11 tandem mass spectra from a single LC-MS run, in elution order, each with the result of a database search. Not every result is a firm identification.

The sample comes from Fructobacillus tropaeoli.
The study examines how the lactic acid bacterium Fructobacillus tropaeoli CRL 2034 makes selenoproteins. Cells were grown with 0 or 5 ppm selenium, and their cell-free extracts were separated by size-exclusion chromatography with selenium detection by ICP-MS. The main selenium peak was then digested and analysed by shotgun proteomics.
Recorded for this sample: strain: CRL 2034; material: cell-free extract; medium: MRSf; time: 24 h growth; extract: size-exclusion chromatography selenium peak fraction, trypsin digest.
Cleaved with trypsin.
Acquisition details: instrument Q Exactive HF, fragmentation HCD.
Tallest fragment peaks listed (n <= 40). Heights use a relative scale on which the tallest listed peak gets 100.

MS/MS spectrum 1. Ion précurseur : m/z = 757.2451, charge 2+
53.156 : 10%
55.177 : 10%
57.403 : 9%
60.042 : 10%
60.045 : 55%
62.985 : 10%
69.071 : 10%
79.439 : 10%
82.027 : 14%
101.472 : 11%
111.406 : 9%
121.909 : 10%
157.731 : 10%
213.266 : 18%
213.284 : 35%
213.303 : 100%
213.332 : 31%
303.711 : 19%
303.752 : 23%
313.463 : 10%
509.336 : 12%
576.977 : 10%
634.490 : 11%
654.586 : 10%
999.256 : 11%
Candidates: none found

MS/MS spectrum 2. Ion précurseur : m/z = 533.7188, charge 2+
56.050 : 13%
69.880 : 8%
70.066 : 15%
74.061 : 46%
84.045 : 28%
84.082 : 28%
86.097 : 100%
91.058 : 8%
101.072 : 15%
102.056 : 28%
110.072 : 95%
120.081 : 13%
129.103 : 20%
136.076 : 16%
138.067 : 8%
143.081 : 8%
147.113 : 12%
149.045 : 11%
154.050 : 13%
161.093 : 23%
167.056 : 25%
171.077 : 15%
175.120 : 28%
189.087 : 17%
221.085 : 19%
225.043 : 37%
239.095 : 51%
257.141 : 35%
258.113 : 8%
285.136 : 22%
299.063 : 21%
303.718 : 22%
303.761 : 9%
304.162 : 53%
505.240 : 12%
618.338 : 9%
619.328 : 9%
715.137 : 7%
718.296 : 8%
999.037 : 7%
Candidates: not identified

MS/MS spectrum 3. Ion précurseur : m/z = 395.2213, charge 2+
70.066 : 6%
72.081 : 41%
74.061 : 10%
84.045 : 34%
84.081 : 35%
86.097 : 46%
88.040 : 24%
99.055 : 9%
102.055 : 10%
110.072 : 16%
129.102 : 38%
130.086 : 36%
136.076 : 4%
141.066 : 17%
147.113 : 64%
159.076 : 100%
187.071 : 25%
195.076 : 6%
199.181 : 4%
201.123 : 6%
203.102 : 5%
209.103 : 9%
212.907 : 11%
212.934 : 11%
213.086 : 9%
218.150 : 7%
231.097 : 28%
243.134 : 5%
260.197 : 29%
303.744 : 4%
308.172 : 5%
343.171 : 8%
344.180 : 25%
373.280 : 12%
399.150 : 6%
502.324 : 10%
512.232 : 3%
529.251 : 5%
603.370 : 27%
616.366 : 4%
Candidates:
- DATEIIK (prob. 90%)
Mods: none; Molecular formula: C34H60N8O13; Calculated mass: 788.4280 Da; Mass error: +0.1 ppm
Fragment ions:
ion	m/z
y1	147.113
y2	260.197
y3	373.280
y4	502.324
y5	603.370
b2	187.071
y1-H2O	129.102
y1-NH3	130.086
b4-H2O	399.150
b5-H2O	512.232
a1	88.040
a2	159.076
internal TE-CO	203.102
internal TE-H2O	213.086
internal TE	231.097
internal EI	243.134
internal TEI	344.180
T immonium	74.061
E-H2O immonium	84.045
K-NH3 immonium	84.081
L/I immonium	86.097
E immonium	102.055

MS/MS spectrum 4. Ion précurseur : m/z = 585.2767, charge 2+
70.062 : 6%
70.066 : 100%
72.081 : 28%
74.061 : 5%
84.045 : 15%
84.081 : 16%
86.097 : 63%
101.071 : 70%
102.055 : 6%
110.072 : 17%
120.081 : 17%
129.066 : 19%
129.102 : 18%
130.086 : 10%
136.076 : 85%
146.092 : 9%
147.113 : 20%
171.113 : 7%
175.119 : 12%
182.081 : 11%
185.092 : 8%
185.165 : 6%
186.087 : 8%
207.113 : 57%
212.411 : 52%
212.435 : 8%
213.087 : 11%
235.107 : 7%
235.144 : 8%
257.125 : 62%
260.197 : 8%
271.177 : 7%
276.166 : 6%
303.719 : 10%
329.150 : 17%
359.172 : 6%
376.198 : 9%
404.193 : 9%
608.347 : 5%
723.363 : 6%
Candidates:
- AYPDDANYLK (prob. 75%)
- something else (prob. 25%)
Fragment ions:
ion	m/z
y1	147.113
y2	260.197
y5	608.347
y6	723.363
b2	235.107
y1-H2O	129.102
y1-NH3	130.086
a2	207.113
internal PD-CO	185.092
internal AN	186.087
internal PD	213.087
P immonium	70.066
K-NH3 immonium	84.081
L/I immonium	86.097
Y immonium	136.076

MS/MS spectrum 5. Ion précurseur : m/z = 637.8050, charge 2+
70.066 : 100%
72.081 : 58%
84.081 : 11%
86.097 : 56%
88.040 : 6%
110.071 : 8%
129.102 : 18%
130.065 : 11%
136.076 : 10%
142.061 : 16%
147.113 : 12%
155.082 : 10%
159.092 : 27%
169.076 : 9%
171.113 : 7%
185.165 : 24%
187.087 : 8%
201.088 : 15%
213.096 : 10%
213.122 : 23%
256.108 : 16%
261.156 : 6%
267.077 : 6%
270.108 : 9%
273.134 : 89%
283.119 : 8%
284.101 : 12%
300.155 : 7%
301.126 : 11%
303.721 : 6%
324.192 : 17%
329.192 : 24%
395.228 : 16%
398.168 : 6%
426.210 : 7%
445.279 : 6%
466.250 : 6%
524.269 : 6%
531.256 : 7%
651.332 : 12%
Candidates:
- NWPTDTDALNK (prob. 55%)
- something else (prob. 45%)
Fragment ions:
ion	m/z
y1	147.113
y2	261.156
y4	445.279
b2	301.126
y1-H2O	129.102
b2-H2O	283.119
b2-NH3	284.101
a2	273.134
internal DAL	300.155
P immonium	70.066
K-NH3 immonium	84.081
L/I immonium	86.097
D immonium	88.040
W immonium	159.092

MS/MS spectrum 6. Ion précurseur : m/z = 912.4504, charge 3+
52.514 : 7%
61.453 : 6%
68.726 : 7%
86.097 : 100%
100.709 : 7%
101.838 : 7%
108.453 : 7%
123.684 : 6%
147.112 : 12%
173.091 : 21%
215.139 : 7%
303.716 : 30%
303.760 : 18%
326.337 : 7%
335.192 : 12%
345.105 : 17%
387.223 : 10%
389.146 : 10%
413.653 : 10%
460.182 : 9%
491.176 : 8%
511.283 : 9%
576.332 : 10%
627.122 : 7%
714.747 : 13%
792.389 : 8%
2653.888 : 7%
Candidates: none found

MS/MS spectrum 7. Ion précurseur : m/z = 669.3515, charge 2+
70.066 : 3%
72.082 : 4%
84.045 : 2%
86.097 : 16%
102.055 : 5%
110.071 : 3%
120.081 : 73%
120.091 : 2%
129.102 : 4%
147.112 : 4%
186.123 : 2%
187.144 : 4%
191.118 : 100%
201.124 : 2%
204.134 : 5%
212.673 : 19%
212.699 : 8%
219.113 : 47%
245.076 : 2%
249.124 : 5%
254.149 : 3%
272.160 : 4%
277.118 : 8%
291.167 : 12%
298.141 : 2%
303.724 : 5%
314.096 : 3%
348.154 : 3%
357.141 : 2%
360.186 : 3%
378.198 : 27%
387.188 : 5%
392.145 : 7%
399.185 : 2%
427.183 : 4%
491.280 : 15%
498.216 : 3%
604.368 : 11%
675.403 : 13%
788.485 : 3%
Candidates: not identified

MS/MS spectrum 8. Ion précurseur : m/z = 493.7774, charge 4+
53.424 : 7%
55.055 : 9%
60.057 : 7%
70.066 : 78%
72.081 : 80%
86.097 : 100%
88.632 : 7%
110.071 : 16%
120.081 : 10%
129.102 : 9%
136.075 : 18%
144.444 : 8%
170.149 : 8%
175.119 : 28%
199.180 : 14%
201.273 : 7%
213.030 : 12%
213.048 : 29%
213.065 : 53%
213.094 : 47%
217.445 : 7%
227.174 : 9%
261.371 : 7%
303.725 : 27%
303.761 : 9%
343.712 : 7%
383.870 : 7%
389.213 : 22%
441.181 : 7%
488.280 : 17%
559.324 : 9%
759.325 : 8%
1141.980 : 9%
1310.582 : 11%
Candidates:
- ILLAHHHFAYLPAVVDR (prob. 80%)
- something else (prob. 20%)
Fragment ions:
ion	m/z
y1	175.119
y3	389.213
y4	488.280
y5	559.324
b2	227.174
a2	199.180
P immonium	70.066
V immonium	72.081
L/I immonium	86.097
H immonium	110.071
F immonium	120.081
Y immonium	136.075

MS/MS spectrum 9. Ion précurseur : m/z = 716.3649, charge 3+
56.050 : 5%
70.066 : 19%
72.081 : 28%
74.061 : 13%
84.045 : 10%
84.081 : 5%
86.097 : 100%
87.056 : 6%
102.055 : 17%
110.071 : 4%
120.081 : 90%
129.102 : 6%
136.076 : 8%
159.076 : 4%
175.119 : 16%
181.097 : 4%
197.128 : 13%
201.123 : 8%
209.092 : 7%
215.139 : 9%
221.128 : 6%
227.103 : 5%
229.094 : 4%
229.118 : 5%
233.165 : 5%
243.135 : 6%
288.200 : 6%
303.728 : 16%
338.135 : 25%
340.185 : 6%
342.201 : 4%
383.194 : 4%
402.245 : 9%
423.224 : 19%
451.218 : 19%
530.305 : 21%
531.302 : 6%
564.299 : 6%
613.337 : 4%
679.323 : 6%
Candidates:
- EPEIIDIATFLNNM[Oxidation]GANIR (prob. 90%)
Mods: oxidation on M14; Molecular formula: C93H151N25O31S; Calculated mass: 2146.0729 Da; Mass error: +0.0 ppm
Fragment ions:
ion	m/z
y1	175.119
y2	288.200
y3	402.245
y5	530.305
b2	227.103
y6-CH4SO	613.337
b2-H2O	209.092
b3-H2O	338.135
b4-H2O	451.218
b5-H2O	564.299
b6-H2O	679.323
a1	102.055
internal ID-CO	201.123
internal EI-CO	215.139
internal NN	229.094
internal ID	229.118
internal EI	243.135
internal PEI	340.185
internal IID	342.201
P immonium	70.066
T immonium	74.061
E-H2O immonium	84.045
L/I immonium	86.097
N immonium	87.056
F immonium	120.081

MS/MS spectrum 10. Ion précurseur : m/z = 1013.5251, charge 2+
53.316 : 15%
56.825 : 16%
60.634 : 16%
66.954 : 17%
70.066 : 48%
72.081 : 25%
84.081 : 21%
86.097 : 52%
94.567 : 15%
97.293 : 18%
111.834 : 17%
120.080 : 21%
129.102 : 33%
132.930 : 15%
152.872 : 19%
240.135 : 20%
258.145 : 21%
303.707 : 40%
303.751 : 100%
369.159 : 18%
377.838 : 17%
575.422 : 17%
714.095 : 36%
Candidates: not identified

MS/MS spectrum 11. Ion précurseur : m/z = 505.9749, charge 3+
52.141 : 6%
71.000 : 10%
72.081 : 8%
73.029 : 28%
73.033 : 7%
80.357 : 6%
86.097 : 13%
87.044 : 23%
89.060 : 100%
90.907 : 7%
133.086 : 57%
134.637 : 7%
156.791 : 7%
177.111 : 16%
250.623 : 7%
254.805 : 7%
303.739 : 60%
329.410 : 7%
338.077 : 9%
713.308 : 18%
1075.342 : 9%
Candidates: none found